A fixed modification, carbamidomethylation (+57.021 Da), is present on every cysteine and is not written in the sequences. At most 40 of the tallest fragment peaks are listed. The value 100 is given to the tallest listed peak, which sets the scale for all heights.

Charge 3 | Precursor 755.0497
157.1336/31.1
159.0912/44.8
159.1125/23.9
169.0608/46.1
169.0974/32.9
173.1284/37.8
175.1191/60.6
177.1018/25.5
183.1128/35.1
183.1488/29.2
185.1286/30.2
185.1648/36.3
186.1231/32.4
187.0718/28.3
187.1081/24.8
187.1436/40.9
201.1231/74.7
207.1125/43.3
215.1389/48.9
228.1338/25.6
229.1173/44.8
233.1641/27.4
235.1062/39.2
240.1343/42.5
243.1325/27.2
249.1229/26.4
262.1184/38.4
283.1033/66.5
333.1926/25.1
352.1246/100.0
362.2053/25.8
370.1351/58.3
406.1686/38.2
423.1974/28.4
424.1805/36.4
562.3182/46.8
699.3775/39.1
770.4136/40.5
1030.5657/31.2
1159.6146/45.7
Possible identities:
1. EGNSVLSGFNVEFLAHSLNTK - probable, 90%
Modifications: none
Chemical formula: C100H155N27O33
Precursor mass error: -0.3 ppm
Share of listed intensity explained: 30%
Cleavages seen: 7 of 20
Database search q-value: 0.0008
Assigned peaks: 169.0608 -> b2-H2O | 187.0718 -> b2 | 283.1033 -> b3-H2O | 362.2053 -> y3 | 370.1351 -> b4-H2O | 406.1686 -> internal SGFN | 562.3182 -> y5 | 699.3775 -> y6 | 770.4136 -> y7 | 1030.5657 -> y9 | 1159.6146 -> y10

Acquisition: Protein digestion was performed with trypsin. Fragmentation by HCD.